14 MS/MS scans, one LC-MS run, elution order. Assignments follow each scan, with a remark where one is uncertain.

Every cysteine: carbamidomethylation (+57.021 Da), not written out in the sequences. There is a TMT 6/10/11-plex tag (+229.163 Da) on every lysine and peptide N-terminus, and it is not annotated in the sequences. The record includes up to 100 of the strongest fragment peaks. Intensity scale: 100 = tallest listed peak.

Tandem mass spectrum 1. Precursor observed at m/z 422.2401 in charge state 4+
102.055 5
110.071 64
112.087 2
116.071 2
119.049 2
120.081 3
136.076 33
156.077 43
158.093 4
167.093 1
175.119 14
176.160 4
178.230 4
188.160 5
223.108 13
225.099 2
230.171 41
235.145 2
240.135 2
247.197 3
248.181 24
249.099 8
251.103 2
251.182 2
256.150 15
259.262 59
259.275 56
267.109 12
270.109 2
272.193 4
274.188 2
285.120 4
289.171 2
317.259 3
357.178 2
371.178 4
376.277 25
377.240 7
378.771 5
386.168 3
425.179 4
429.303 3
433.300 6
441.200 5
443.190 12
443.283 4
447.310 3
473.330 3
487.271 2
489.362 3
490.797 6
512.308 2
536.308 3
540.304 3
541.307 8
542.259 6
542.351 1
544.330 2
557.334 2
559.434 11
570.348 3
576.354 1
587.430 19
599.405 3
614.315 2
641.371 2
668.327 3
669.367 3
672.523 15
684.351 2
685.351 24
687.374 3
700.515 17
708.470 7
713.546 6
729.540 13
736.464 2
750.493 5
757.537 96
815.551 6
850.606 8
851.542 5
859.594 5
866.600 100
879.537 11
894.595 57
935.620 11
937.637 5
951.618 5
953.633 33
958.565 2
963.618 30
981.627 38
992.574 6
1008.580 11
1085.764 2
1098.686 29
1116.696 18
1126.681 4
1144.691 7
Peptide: KLGHSYVGTEH
Certainty: confident, 99%
Lower-ranked matches: none found
Peak labels: 156.08 is y1 | 285.12 is y2 | 386.17 is y3 | 443.19 is y4 | 542.26 is y5 | 587.43 is b1 | 700.52 is b2 | 757.54 is b3 | 894.60 is b4 | 981.63 is b5 | 1144.69 is b6 | 267.11 is y2-H2O | 425.18 is y4-H2O | 963.62 is b5-H2O | 1126.68 is b6-H2O | 559.43 is a1 | 672.52 is a2 | 729.54 is a3 | 866.60 is a4 | 953.63 is a5 | 1116.70 is a6 | 223.11 is int(SY-CO) | 225.10 is int(HS) | 251.10 is int(SY) | 102.06 is imm E | 110.07 is imm H | 136.08 is imm Y | 230.17 is whole tag

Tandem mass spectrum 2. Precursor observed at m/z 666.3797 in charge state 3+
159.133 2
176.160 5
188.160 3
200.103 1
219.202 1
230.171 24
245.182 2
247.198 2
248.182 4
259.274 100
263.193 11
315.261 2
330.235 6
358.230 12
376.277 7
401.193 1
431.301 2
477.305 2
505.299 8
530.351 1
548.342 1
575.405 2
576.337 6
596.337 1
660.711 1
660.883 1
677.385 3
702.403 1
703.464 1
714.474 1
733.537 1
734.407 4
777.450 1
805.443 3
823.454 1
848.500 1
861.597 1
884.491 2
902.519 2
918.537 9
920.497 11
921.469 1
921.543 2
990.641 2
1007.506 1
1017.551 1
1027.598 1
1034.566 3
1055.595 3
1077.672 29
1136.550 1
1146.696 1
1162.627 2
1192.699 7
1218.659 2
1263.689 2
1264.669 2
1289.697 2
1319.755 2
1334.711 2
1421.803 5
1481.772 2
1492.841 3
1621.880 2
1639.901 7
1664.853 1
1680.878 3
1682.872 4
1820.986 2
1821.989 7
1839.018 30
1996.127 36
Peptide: QFATGAN[+0.9840]SEQKK
Certainty: confident, 99%
Lower-ranked matches: none found
Peak labels: 376.28 is y1 | 733.54 is y2 | 861.60 is y3 | 431.30 is y3(2+) | 990.64 is y4 | 1077.67 is y5 | 1192.70 is y6 | 660.88 is y8(2+) | 1421.80 is y9 | 1492.84 is y10 | 1639.90 is y11 | 358.23 is b1 | 505.30 is b2 | 576.34 is b3 | 677.39 is b4 | 734.41 is b5 | 805.44 is b6 | 1007.51 is b8 | 1136.55 is b9 | 702.40 is y9-H2O(2+) | 330.24 is a1 | 477.31 is a2 | 548.34 is a3 | 777.45 is a6 | 660.71 is parent-NH3(3+) | 230.17 is whole tag

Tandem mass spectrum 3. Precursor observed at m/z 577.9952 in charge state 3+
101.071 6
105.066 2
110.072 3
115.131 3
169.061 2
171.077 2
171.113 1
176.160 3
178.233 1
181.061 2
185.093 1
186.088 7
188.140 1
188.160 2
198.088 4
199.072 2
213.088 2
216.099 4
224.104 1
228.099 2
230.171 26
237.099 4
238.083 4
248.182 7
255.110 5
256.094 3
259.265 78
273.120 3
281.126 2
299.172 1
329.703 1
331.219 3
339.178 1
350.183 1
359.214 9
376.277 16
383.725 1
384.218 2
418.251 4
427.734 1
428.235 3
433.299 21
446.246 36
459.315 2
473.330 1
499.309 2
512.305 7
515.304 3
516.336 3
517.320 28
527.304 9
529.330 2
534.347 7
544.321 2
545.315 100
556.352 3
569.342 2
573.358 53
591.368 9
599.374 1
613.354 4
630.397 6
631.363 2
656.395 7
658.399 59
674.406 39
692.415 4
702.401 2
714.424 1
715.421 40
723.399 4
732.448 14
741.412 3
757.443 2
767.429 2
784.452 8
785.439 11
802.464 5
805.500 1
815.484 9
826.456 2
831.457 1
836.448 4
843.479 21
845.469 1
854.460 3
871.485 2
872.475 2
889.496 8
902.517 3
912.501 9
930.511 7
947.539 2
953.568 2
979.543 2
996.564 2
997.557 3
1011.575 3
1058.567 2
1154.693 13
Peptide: no confident match

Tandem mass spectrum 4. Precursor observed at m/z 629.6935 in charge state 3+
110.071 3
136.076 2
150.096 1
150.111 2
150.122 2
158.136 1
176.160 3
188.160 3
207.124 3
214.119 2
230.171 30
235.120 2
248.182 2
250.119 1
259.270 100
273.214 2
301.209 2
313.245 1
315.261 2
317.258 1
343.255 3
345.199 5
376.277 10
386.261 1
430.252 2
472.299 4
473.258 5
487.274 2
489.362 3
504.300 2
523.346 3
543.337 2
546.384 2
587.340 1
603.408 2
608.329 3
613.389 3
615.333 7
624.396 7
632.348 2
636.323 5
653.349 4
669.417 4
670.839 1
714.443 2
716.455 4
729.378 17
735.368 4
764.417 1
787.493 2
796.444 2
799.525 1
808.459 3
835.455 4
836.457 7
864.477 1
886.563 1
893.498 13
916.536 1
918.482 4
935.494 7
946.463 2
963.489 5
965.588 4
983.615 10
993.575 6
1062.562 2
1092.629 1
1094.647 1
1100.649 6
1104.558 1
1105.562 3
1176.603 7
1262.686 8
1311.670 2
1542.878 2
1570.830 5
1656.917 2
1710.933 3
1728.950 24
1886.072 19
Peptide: DQYKPGDTFK selected as M+1
Certainty: confident, 99%
Lower-ranked matches: none found
Peak labels: 376.28 is y1 | 523.35 is y2 | 624.40 is y3 | 796.44 is y5 | 893.50 is y6 | 345.20 is b1 | 473.26 is b2 | 636.32 is b3 | 993.58 is b4 | 1262.69 is b7 | 608.33 is a3 | 965.59 is a4 | 1886.07 is parent | 136.08 is imm Y | 230.17 is whole tag

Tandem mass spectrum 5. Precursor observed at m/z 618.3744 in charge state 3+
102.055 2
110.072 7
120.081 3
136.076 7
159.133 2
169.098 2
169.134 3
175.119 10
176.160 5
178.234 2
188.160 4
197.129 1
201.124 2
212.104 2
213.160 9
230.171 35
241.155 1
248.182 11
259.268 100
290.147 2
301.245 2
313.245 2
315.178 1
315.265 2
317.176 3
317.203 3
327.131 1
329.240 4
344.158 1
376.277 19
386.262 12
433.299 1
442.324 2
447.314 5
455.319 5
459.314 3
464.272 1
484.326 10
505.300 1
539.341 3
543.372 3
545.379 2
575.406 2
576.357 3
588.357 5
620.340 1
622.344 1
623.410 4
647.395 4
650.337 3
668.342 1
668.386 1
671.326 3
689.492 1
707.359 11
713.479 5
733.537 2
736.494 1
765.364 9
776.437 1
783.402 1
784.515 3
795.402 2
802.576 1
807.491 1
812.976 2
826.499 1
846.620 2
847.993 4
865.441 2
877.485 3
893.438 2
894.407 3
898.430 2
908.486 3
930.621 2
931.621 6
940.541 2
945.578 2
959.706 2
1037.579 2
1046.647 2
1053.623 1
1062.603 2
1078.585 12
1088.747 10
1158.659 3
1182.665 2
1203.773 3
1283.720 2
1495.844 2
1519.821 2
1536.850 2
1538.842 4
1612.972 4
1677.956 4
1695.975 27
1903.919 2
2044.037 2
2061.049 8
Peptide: SFGEN[+0.9840]EILKK
Certainty: fairly confident, 90%
Lower-ranked matches: none found
Peak labels: 376.28 is y1 | 733.54 is y2 | 846.62 is y3 | 959.71 is y4 | 1088.75 is y5 | 1203.77 is y6 | 317.20 is b1 | 464.27 is b2 | 650.34 is b4 | 765.36 is b5 | 894.41 is b6 | 622.34 is a4 | 102.06 is imm E | 120.08 is imm F | 230.17 is whole tag

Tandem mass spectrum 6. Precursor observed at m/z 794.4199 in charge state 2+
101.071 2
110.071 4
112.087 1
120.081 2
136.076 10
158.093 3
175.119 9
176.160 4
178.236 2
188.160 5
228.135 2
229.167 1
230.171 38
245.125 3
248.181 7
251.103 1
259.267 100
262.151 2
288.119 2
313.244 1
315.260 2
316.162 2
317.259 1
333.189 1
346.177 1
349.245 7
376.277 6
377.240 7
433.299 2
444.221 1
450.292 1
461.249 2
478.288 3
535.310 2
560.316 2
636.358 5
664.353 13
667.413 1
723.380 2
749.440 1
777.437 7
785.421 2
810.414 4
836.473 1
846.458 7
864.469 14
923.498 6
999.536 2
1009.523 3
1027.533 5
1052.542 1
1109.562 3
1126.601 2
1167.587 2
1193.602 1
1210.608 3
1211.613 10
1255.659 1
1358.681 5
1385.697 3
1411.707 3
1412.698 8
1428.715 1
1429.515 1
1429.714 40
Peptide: FTGELSYVQASR selected as M+1
Certainty: confident, 99%
Lower-ranked matches: none found
Peak labels: 175.12 is y1 | 262.15 is y2 | 333.19 is y3 | 461.25 is y4 | 560.32 is y5 | 723.38 is y6 | 810.41 is y7 | 923.50 is y8 | 1052.54 is y9 | 1109.56 is y10 | 1210.61 is y11 | 377.24 is b1 | 478.29 is b2 | 535.31 is b3 | 664.35 is b4 | 777.44 is b5 | 864.47 is b6 | 1027.53 is b7 | 1126.60 is b8 | 158.09 is y1-NH3 | 245.13 is y2-NH3 | 316.16 is y3-NH3 | 444.22 is y4-NH3 | 846.46 is b6-H2O | 1009.52 is b7-H2O | 349.25 is a1 | 450.29 is a2 | 636.36 is a4 | 749.44 is a5 | 836.47 is a6 | 999.54 is a7 | 288.12 is int(TGE) | 101.07 is imm Q | 112.09 is imm R-NH3 | 120.08 is imm F | 136.08 is imm Y | 230.17 is whole tag | 1211.61 is y11 13C

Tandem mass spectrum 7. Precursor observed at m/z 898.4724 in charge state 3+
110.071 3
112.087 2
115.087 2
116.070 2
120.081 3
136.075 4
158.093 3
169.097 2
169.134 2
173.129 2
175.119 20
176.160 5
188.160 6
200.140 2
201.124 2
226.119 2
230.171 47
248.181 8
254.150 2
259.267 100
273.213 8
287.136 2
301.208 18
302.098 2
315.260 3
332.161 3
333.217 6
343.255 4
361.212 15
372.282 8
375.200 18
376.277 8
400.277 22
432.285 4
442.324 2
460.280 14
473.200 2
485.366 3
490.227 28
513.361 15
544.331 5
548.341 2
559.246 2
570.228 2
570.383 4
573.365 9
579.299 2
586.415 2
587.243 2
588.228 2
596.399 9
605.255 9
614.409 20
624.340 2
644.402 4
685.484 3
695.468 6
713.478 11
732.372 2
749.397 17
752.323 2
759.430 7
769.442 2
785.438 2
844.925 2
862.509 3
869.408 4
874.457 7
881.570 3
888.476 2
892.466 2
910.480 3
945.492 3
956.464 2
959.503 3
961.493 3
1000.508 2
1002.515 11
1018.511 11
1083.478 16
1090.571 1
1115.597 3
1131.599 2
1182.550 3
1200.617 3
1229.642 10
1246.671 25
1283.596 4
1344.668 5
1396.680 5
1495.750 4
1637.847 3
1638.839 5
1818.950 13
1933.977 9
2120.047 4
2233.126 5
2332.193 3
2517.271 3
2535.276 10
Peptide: MVIADDSGLSIDNLGGRPGVYSAR selected as M+1
Certainty: confident, 99%
Lower-ranked matches: none found
Peak labels: 175.12 is y1 | 749.40 is y7 | 375.20 is y7(2+) | 1246.67 is y12 | 1818.95 is y18 | 1933.98 is y19 | 2120.05 is y21 | 2233.13 is y22 | 2332.19 is y23 | 361.21 is b1 | 460.28 is b2 | 573.37 is b3 | 644.40 is b4 | 759.43 is b5 | 874.46 is b6 | 961.49 is b7 | 1018.51 is b8 | 1131.60 is b9 | 158.09 is y1-NH3 | 732.37 is y7-NH3 | 888.48 is y8-NH3 | 945.49 is y9-NH3 | 1002.52 is y10-NH3 | 1115.60 is y11-NH3 | 1229.64 is y12-NH3 | 1344.67 is y13-NH3 | 1000.51 is b8-H2O | 1200.62 is b10-H2O | 1090.57 is b20-NH3(2+) | 333.22 is a1 | 432.29 is a2 | 892.47 is parent-NH3(3+) | 254.15 is int(PGV) | 302.10 is int(ADD) | 112.09 is imm R-NH3 | 136.08 is imm Y | 230.17 is whole tag

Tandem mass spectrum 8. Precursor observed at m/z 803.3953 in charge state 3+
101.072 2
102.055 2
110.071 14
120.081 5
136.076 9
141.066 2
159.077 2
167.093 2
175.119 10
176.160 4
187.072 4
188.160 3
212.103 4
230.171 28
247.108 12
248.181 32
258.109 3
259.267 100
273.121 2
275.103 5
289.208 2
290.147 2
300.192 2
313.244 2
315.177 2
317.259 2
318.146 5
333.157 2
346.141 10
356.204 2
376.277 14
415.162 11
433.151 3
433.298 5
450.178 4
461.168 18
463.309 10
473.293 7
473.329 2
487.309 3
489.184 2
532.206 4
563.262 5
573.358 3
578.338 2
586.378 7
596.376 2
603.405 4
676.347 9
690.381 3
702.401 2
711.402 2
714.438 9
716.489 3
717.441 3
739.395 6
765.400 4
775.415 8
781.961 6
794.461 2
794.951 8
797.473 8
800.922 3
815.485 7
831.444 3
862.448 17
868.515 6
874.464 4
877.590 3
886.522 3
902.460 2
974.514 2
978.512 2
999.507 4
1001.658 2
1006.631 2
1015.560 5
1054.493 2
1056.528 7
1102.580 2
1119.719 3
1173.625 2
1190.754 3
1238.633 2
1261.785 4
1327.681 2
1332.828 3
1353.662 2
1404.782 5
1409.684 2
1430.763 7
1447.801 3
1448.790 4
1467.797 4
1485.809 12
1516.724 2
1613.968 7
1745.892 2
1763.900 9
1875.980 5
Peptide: EYADALYDS[-18.0106]LGHSVLICDR
Certainty: tentative, 60%
Lower-ranked matches: EYADALYD[-18.0106]SLGHSVLICDR [doubtful, 20%]
The peaks do not settle the modification site.
Peak labels (top candidate): 175.12 is y1 | 290.15 is y2 | 450.18 is y3 | 563.26 is y4 | 676.35 is y5 | 775.42 is y6 | 862.45 is y7 | 999.51 is y8 | 1056.53 is y9 | 1238.63 is y11 | 1353.66 is y12 | 1516.72 is y13 | 1409.68 is b11 | 273.12 is y2-NH3 | 433.15 is y3-NH3 | 102.06 is imm E | 110.07 is imm H | 136.08 is imm Y | 230.17 is whole tag

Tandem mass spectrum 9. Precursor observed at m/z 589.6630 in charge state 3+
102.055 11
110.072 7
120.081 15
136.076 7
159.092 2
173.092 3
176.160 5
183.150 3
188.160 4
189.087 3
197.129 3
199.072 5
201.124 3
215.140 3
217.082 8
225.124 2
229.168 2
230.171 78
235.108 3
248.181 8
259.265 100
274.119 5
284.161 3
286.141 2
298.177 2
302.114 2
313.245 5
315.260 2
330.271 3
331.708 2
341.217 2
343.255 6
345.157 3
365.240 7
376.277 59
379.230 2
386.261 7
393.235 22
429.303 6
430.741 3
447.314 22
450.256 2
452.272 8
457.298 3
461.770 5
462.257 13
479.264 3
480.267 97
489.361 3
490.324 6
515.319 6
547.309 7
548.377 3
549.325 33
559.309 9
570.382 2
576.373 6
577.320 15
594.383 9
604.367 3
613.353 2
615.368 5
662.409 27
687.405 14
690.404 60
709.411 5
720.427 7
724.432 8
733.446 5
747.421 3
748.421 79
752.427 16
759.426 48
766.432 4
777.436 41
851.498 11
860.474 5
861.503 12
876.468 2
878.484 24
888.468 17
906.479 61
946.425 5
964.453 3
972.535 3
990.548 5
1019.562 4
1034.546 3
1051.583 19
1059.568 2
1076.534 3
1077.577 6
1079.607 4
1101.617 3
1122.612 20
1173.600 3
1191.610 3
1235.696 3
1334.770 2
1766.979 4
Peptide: YSPISELGD[-18.0106]FAK
Certainty: tentative, 50%
Lower-ranked matches: none found
Peak labels: 376.28 is y1 | 447.31 is y2 | 594.38 is y3 | 748.42 is y5 | 861.50 is y6 | 990.55 is y7 | 1077.58 is y8 | 393.24 is b1 | 480.27 is b2 | 577.32 is b3 | 690.40 is b4 | 777.44 is b5 | 906.48 is b6 | 1019.56 is b7 | 1173.60 is b9 | 429.30 is y2-H2O | 576.37 is y3-H2O | 972.54 is y7-H2O | 1059.57 is y8-H2O | 462.26 is b2-H2O | 559.31 is b3-H2O | 759.43 is b5-H2O | 888.47 is b6-H2O | 365.24 is a1 | 452.27 is a2 | 549.33 is a3 | 662.41 is a4 | 878.48 is a6 | 1766.98 is parent | 189.09 is int(SE-CO) | 199.07 is int(SE-H2O) | 201.12 is int(IS) | 217.08 is int(SE) | 298.18 is int(SPI) | 302.11 is int(GD[-18.0106]F) | 102.06 is imm E | 120.08 is imm F | 136.08 is imm Y | 230.17 is whole tag

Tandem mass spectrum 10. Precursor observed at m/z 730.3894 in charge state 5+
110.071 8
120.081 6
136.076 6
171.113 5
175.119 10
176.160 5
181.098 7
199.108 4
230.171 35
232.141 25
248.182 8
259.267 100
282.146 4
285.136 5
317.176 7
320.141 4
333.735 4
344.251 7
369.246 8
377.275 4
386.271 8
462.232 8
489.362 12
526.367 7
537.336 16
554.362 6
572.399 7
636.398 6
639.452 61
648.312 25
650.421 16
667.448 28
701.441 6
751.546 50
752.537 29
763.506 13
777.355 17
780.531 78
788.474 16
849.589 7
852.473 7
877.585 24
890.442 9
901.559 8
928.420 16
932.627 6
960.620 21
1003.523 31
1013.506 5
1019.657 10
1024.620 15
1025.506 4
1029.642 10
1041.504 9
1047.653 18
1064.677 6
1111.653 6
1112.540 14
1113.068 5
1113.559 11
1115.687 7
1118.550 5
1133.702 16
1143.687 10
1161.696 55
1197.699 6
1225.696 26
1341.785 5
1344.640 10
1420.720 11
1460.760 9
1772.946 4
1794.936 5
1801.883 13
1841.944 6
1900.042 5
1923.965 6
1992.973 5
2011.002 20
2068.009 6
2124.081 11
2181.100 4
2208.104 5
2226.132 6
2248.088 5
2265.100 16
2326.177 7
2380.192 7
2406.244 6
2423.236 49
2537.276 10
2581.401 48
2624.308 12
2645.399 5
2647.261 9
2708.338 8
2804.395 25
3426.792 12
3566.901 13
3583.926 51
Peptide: RPAILPM[+15.9949]SNPTTLSEAKPEDLIEWTEGR with a sodium ion in place of a proton (+21.982 Da) (unlocalised)
Certainty: fairly confident, 90%
Lower-ranked matches: none found
Peak labels: 175.12 is y1 | 232.14 is y2 | 181.10 is y3(2+) | 462.23 is y4 | 648.31 is y5 | 777.36 is y6 | 890.44 is y7 | 1003.52 is y8 | 1118.55 is y9 | 1344.64 is y11 | 1772.95 is y13 | 1923.97 is y14 | 2011.00 is y15 | 2124.08 is y16 | 1113.07 is y17(2+) | 2326.18 is y18 | 2423.24 is y19 | 2537.28 is y20 | 2624.31 is y21 | 386.27 is b1 | 554.36 is b3 | 667.45 is b4 | 780.53 is b5 | 877.59 is b6 | 1024.62 is b7 | 1111.65 is b8 | 1225.70 is b9 | 2645.40 is b20 | 1992.97 is y15-H2O | 2208.10 is y17-NH3 | 2804.40 is y23-CH4SO | 537.34 is b3-NH3 | 650.42 is b4-NH3 | 763.51 is b5-NH3 | 960.62 is b7-CH4SO | 1047.65 is b8-CH4SO | 1161.70 is b9-CH4SO | 2581.40 is b20-CH4SO | 526.37 is a3 | 639.45 is a4 | 752.54 is a5 | 849.59 is a6 | 1197.70 is a9 | 230.17 is whole tag

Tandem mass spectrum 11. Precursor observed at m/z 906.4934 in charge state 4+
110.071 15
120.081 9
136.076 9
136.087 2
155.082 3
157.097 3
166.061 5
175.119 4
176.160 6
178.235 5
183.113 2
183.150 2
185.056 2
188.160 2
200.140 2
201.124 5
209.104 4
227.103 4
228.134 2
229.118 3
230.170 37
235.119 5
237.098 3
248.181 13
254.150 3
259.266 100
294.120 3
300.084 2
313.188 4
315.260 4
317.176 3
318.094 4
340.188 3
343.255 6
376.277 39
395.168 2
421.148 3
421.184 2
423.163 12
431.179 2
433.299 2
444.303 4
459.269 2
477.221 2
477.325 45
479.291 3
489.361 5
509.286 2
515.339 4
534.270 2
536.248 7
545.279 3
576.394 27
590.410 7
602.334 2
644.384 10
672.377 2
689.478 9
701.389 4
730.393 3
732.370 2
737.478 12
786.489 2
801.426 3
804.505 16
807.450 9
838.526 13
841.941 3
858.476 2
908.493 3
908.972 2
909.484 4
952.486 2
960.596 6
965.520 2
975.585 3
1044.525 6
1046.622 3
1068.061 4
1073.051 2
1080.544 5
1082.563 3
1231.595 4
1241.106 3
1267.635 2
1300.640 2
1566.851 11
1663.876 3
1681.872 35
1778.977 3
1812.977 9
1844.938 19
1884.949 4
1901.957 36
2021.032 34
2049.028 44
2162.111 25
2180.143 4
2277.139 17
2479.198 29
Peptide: LTAEYTGDEKDYGFLNSNLAGVDLVTK selected as M+2
Certainty: leaning, 75%
Lower-ranked matches: LTAEYTGDEKDYGFLNSDLAGVDLVTK selected as M+1 [doubtful, 15%]
Different peptides fit this precursor.
Peak labels (top candidate): 376.28 is y1 | 477.33 is y2 | 576.39 is y3 | 689.48 is y4 | 804.51 is y5 | 960.60 is y7 | 343.26 is b1 | 444.30 is b2 | 515.34 is b3 | 644.38 is b4 | 807.45 is b5 | 908.49 is b6 | 965.52 is b7 | 1080.54 is b8 | 1566.85 is b10 | 1681.87 is b11 | 1844.94 is b12 | 1901.96 is b13 | 2049.03 is b14 | 2162.11 is b15 | 786.49 is y5-H2O | 1663.88 is b11-H2O | 1073.05 is b15-NH3(2+) | 315.26 is a1 | 2021.03 is a14 | 157.10 is int(GV) | 183.11 is int(VT-H2O) | 200.14 is int(LN-CO) | 201.12 is int(VT) | 228.13 is int(LN) | 229.12 is int(DL) | 602.33 is int(DEK) | 120.08 is imm F | 136.08 is imm Y | 230.17 is whole tag

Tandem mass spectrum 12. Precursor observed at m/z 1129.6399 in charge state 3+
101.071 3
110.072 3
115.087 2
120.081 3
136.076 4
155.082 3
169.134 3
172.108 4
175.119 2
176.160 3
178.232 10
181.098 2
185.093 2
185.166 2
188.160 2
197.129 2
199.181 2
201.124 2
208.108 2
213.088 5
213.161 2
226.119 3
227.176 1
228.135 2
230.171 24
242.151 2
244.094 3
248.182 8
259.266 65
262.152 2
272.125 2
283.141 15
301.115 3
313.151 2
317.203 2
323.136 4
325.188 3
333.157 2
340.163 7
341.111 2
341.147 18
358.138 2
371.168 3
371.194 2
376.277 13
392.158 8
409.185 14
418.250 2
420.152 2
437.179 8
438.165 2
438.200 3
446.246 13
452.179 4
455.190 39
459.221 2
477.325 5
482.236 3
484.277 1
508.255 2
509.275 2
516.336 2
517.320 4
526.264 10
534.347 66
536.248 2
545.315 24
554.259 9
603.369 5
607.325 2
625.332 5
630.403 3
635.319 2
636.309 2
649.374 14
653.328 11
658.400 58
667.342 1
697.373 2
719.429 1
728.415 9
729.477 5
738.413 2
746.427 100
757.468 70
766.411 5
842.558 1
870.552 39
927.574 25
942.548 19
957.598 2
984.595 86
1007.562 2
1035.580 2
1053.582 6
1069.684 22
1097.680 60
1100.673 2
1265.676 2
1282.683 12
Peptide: SEVLVLGGIPGQGDVVLLQPDQPVPN[+0.9840]GTK selected as M+1
Certainty: fairly confident, 90%
Lower-ranked matches: none found
Peak labels: 376.28 is y1 | 477.33 is y2 | 534.35 is y3 | 649.37 is y4 | 325.19 is y4(2+) | 746.43 is y5 | 942.55 is y7 | 1282.68 is y10 | 317.20 is b1 | 446.25 is b2 | 545.32 is b3 | 658.40 is b4 | 757.47 is b5 | 870.55 is b6 | 927.57 is b7 | 984.60 is b8 | 1097.68 is b9 | 516.34 is y3-H2O | 728.42 is y5-H2O | 1053.58 is y8-NH3 | 418.25 is a2 | 517.32 is a3 | 630.40 is a4 | 729.48 is a5 | 842.56 is a6 | 1069.68 is a9 | 155.08 is int(PG) | 169.13 is int(PV-CO) | 185.09 is int(PD-CO) | 185.17 is int(VL-CO) | 197.13 is int(PV) | 199.18 is int(LL-CO) | 213.09 is int(PD) | 213.16 is int(VL) | 226.12 is int(QP) | 227.18 is int(LL) | 228.14 is int(LGG) | 242.15 is int(LQ) | 244.09 is int(DQ) | 272.13 is int(GDV) | 283.14 is int(PGQ) | 301.12 is int(QGD) | 340.16 is int(PGQG) | 341.15 is int(QPD) | 358.14 is int(GQGD) | 371.19 is int(GDVV) | 438.20 is int(PDQP) | 455.19 is int(PGQGD) | 554.26 is int(PGQGDV) | 101.07 is imm Q | 230.17 is whole tag

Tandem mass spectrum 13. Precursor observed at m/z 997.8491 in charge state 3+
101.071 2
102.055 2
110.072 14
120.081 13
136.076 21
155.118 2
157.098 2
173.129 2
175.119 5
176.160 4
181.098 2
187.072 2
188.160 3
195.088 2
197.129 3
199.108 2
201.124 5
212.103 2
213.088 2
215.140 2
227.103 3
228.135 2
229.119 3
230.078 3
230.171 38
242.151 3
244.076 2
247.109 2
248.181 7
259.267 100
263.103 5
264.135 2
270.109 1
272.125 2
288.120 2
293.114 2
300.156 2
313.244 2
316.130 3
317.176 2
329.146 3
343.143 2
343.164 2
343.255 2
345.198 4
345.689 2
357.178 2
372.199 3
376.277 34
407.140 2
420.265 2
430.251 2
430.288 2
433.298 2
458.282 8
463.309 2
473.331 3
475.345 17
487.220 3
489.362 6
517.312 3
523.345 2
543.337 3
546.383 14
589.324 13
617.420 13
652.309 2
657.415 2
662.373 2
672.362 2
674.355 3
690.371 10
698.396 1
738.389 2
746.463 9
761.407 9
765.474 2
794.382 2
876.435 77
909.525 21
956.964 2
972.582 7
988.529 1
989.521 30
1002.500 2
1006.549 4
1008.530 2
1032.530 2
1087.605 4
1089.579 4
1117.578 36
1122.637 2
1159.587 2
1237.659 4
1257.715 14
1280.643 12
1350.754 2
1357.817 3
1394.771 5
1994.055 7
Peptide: DLMTADLQYCTVLDNVYEAAVK selected as M+1
Certainty: confident, 99%
Lower-ranked matches: none found
Peak labels: 376.28 is y1 | 475.35 is y2 | 546.38 is y3 | 617.42 is y4 | 746.46 is y5 | 909.53 is y6 | 1122.64 is y8 | 1237.66 is y9 | 1350.75 is y10 | 345.20 is b1 | 458.28 is b2 | 589.32 is b3 | 690.37 is b4 | 761.41 is b5 | 876.44 is b6 | 989.52 is b7 | 1117.58 is b8 | 1280.64 is b9 | 672.36 is b4-H2O | 430.29 is a2 | 662.37 is a4 | 1089.58 is a8 | 173.13 is int(TV-CO) | 187.07 is int(AD) | 201.12 is int(TV) | 229.12 is int(DL) | 230.08 is int(DN) | 242.15 is int(LQ) | 270.11 is int(TAD-H2O) | 272.13 is int(EAA) | 288.12 is int(TAD) | 293.11 is int(YE) | 300.16 is int(ADL) | 329.15 is int(DNV) | 343.16 is int(LDN) | 357.18 is int(DLQ) | 101.07 is imm Q | 102.06 is imm E | 136.08 is imm Y | 230.17 is whole tag

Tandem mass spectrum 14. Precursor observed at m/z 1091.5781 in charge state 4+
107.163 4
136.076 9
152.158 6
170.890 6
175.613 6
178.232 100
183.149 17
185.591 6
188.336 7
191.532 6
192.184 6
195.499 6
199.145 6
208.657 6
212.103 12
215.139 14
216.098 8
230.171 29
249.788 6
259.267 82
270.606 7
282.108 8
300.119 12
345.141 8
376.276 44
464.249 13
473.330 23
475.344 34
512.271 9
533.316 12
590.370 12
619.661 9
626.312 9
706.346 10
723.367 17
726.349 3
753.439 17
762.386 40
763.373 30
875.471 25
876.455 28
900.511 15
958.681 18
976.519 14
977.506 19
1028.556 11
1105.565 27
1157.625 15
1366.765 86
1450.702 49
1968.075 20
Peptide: TTTNDITETN[+0.9840]EIPNPDSLVVGQTIVIPIAGQFYDVK selected as M+1
Certainty: tentative, 40%
Lower-ranked matches: TTTNDITETN[+0.9840]EIPN[+0.9840]PDSLVVGQTIVIPIAGQFYDVK [doubtful, 35%]; TTTNDITETN[+0.9840]EIPNPDSLVVGQ[+0.9840]TIVIPIAGQFYDVK [doubtful, 10%]
Peak labels (top candidate): 376.28 is y1 | 475.34 is y2 | 590.37 is y3 | 753.44 is y4 | 900.51 is y5 | 1028.56 is y6 | 1366.77 is y10 | 533.32 is b3 | 762.39 is b5 | 875.47 is b6 | 976.52 is b7 | 1105.57 is b8 | 1450.70 is b11 | 282.11 is int(PDS-H2O) | 300.12 is int(PDS) | 512.27 is int(PDSLV) | 136.08 is imm Y | 230.17 is whole tag

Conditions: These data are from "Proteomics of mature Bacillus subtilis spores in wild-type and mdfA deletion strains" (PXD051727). The material is from Bacillus subtilis PY79. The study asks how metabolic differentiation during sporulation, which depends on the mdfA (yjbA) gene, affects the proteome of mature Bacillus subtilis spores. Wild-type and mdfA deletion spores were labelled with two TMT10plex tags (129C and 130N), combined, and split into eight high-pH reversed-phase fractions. Sample conditions: strain: PY79; material: mature spores; extract: high pH reversed-phase peptide fraction; fraction: 4. The enzyme used for digestion was trypsin. Instrument used: Orbitrap Fusion.